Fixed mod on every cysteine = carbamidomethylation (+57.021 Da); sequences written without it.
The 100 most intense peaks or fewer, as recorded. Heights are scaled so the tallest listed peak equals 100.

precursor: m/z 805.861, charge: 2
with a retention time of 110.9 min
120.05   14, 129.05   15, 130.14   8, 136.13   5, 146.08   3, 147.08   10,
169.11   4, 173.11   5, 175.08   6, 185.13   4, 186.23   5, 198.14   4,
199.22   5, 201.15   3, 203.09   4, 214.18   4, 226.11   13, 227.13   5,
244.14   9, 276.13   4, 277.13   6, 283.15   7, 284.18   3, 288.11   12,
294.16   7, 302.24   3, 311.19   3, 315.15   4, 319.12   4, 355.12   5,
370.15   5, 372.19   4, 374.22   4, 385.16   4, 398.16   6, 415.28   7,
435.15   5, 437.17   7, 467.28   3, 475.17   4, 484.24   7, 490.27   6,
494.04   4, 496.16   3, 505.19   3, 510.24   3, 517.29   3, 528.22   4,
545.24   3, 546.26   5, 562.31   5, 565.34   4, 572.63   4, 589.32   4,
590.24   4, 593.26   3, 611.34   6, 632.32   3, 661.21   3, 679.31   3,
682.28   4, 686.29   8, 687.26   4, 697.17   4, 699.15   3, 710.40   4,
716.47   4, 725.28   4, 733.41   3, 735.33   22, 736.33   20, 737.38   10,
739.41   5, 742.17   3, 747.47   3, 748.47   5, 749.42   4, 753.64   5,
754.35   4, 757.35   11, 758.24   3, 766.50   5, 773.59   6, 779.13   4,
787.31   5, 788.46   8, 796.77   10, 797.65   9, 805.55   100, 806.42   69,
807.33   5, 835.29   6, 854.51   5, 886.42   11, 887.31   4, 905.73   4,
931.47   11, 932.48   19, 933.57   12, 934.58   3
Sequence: DKGNFYEASDW[Trp->Kynurenin]FK (fairly high)
Modifications: oxidation to kynurenine on W11 | Calculated monoisotopic mass: 1609.7049 Da | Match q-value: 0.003 | Taxon: Mus musculus | Precursor neutral mass: 1609.707 Da | Order taken from the database: G3-N4, S9-D10
Fragment assignments: [(120.05, "immonium F"), (129.05, "y1-H2O"), (136.13, "immonium Y"), (147.08, "y1"), (226.11, "b2-H2O"), (244.14, "b2"), (276.13, "y2-H2O"), (277.13, "y2-NH3"), (283.15, "b3-H2O"), (294.16, "y2"), (398.16, "b4-NH3"), (415.28, "b4"), (484.24, "y3"), (545.24, "b5-NH3"), (562.31, "b5"), (686.29, "y5"), (687.26, "y5 M+1"), (725.28, "b6"), (748.47, "y12^2+"), (757.35, "y6"), (758.24, "y6 M+1"), (796.77, "parent-H2O^2+"), (886.42, "y7"), (887.31, "y7 M+1")]

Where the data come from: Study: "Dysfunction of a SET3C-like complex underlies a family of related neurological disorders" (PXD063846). Sample species: Mus musculus. Enzymatic digestion was performed using trypsin. Acquired with HCD fragmentation. Fragment masses are of low resolution, good to about 0.5 m/z.